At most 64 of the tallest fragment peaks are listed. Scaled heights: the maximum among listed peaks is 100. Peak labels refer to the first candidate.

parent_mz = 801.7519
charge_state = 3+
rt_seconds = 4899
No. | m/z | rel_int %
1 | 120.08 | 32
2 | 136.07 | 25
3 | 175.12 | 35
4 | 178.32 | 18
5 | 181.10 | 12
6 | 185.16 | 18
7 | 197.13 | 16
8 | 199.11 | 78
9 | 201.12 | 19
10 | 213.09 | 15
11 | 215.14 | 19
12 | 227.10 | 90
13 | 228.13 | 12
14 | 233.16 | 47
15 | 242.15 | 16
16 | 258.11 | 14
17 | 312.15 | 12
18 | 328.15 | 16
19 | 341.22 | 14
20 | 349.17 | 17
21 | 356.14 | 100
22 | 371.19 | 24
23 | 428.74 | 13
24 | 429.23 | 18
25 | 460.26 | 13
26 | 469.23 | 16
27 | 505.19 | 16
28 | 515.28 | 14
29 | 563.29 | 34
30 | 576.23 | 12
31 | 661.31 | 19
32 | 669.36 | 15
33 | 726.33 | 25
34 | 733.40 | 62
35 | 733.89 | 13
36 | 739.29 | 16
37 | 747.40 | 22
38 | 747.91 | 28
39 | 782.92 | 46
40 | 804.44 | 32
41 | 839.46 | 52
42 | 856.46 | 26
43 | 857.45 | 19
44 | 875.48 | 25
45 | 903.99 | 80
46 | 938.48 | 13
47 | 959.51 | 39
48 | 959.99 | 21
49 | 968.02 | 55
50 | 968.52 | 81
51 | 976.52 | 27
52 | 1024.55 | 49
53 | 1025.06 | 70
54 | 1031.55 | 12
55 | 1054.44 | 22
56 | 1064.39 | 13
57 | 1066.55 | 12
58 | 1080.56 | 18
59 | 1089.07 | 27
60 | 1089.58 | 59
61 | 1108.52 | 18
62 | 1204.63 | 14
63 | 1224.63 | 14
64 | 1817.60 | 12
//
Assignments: 175.12 = y1+, 199.11 = a2+, 213.09 = int PD, 227.10 = b2+, 228.13 = int VQ, 242.15 = int LQ, 258.11 = int QE, 328.15 = a3+, 341.22 = int IVQ, 356.14 = b3+, 371.19 = int ELQ, 428.74 = y7++, 460.26 = y3+, 469.23 = b4+, 563.29 = y10++, 669.36 = y12++, 726.33 = b6+, 733.40 = y13++, 782.92 = y14++, 839.46 = y15++, 856.46 = y7+, 903.99 = y16++, 938.48 = b8+, 959.51 = y17-NH3++, 968.02 = y17++, 968.52 = y17++ isotope, 1024.55 = y18++, 1025.06 = y18++ isotope, 1066.55 = b9+, 1080.56 = y19-NH3++, 1089.07 = y19++, 1108.52 = y10-NH3+, 1224.63 = y11+
Best hit: [Delta:H(2)C(2)]-EAELQEIVQLVGPDALPDRER
Reliability: 0.90
Runners-up: n/a
Theoretical neutral mass: 2402.2442 Da | Error: -4.3 ppm | Explained intensity: 65% | Protein match: A-type ATP synthase subunit A (atpA, Q6LYE7) | Position in protein: 467-487 | Protein's organism: Methanococcus maripaludis | Measured neutral mass: 2402.234 Da | Residues the ladder does not order: E1-A2, G12-D14, A15-D18, R19-E20

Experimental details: Material from Methanococcus maripaludis was analysed. Strep-tagged bait proteins purified on Strep-Tactin resin; bait-containing fractions combined and processed (some as gel bands); LC-MS/MS on Orbitrap Fusion Lumos. Proteolysis was carried out with trypsin. Instrument | Orbitrap Fusion Lumos.